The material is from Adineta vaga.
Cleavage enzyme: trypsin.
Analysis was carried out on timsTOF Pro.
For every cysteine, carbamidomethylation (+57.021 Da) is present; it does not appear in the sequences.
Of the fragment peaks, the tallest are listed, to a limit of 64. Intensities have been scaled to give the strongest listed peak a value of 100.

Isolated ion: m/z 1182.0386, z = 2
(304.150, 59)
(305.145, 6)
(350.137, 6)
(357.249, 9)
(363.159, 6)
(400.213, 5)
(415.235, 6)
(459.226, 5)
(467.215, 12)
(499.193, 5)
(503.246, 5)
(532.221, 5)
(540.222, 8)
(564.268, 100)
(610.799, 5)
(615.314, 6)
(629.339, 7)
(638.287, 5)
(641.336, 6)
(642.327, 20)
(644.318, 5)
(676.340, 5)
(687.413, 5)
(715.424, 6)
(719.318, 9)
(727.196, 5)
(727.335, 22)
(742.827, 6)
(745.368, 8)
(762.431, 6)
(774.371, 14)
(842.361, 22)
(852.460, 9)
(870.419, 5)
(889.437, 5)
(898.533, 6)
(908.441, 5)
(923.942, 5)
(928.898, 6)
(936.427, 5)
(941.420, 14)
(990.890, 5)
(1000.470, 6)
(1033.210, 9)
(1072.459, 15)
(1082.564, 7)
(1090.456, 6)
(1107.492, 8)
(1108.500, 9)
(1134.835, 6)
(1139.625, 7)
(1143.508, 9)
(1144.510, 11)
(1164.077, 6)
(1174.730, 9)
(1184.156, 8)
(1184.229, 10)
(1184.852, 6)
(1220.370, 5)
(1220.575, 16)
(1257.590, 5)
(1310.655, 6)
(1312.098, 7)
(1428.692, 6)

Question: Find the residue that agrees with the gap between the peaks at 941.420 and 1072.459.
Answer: The peaks are 131.039 apart, matching methionine (M) with residue mass 131.040.

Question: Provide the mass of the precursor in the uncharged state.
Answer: Taking the proton mass 1.00728 off the m/z and then multiplying by 2 gives 2362.063 Da.

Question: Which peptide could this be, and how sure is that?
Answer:
1. NWLLDMYGNIAMVDYPYPTS - high

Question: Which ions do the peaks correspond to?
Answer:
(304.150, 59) y3
(305.145, 6) unassigned
(350.137, 6) unassigned
(357.249, 9) unassigned
(363.159, 6) unassigned
(400.213, 5) unassigned
(415.235, 6) IAMV internal
(459.226, 5) PYPT internal
(467.215, 12) y4
(499.193, 5) unassigned
(503.246, 5) unassigned
(532.221, 5) unassigned
(540.222, 8) unassigned
(564.268, 100) y5
(610.799, 5) unassigned
(615.314, 6) unassigned
(629.339, 7) unassigned
(638.287, 5) unassigned
(641.336, 6) unassigned
(642.327, 20) b5
(644.318, 5) unassigned
(676.340, 5) unassigned
(687.413, 5) unassigned
(715.424, 6) unassigned
(719.318, 9) unassigned
(727.196, 5) unassigned
(727.335, 22) y6
(742.827, 6) unassigned
(745.368, 8) unassigned
(762.431, 6) unassigned
(774.371, 14) unassigned
(842.361, 22) y7
(852.460, 9) unassigned
(870.419, 5) unassigned
(889.437, 5) unassigned
(898.533, 6) unassigned
(908.441, 5) a7
(923.942, 5) unassigned
(928.898, 6) unassigned
(936.427, 5) b7
(941.420, 14) y8
(990.890, 5) unassigned
(1000.470, 6) unassigned
(1033.210, 9) unassigned
(1072.459, 15) y9
(1082.564, 7) unassigned
(1090.456, 6) b9-NH3
(1107.492, 8) b9
(1108.500, 9) b9 isotope
(1134.835, 6) unassigned
(1139.625, 7) unassigned
(1143.508, 9) y10
(1144.510, 11) y10 isotope
(1164.077, 6) unassigned
(1174.730, 9) unassigned
(1184.156, 8) unassigned
(1184.229, 10) unassigned
(1184.852, 6) unassigned
(1220.370, 5) unassigned
(1220.575, 16) b10
(1257.590, 5) unassigned
(1310.655, 6) unassigned
(1312.098, 7) unassigned
(1428.692, 6) unassigned